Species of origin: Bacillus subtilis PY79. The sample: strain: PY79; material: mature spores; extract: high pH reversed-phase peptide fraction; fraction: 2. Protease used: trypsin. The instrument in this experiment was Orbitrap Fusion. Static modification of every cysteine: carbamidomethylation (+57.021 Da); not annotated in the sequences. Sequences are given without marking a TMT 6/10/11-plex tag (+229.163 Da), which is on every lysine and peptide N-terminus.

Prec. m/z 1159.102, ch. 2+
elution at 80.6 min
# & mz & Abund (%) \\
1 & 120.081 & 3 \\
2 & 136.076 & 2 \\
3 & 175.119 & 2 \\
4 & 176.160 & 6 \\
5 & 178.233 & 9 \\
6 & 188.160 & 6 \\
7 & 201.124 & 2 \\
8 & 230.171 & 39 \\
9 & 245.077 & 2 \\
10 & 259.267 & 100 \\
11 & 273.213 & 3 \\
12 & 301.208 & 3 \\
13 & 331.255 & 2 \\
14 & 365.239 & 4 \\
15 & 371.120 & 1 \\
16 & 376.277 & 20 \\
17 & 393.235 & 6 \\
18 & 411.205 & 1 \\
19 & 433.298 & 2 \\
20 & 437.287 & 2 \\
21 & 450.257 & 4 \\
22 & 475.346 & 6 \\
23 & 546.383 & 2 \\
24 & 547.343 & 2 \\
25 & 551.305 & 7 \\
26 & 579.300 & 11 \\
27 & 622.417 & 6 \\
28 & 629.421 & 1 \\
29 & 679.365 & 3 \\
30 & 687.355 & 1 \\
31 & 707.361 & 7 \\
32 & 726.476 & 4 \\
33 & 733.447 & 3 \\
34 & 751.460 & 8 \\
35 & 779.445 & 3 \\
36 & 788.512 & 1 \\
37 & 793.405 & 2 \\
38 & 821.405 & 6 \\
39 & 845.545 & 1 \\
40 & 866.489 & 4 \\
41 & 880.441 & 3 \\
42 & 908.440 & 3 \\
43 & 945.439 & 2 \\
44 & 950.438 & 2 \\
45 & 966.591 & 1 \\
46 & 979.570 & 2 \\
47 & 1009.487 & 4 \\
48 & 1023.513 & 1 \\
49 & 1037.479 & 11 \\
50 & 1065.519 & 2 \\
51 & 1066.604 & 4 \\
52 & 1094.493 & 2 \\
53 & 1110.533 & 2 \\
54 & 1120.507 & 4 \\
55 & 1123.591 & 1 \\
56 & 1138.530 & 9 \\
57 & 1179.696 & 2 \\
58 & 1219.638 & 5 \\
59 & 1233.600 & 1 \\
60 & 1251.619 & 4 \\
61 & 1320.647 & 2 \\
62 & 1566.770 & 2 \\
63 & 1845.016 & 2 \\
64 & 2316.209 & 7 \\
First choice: YGEQNSETISLDEFVK
Estimated probability: 99%
Formula: C97[13C]8H163N21[15N]2O35; Theoretical neutral mass: 2316.1891 Da; Matched intensity: 51%; Bonds covered: 15 of 15; Species: Bacillus subtilis; Order not fixed by the main ion series: none
Peak labels: y1 +K at 376.277, y2 +V at 475.346, y3 +F at 622.417, y4 +E at 751.460, y5 +D at 866.489, y6 +L at 979.570, y7 +S at 1066.604, y8 +I at 1179.696, b1 +Y at 393.235, b2 +G at 450.257, b3 +E at 579.300, b4 +Q at 707.361, b5 +N at 821.405, b6 +S at 908.440, b7 +E at 1037.479, b8 +T at 1138.530, b9 +I at 1251.619, b12 +SLD at 1566.770, y4-H2O at 733.447, b8-H2O at 1120.507, b9-H2O at 1233.600, b10-H2O at 1320.647, a1 at 365.239, a3 at 551.305, a4 at 679.365, a5 at 793.405, a6 at 880.441, a7 at 1009.487, a8 at 1110.533, imm. F at 120.081, imm. Y at 136.076, intact tag at 230.171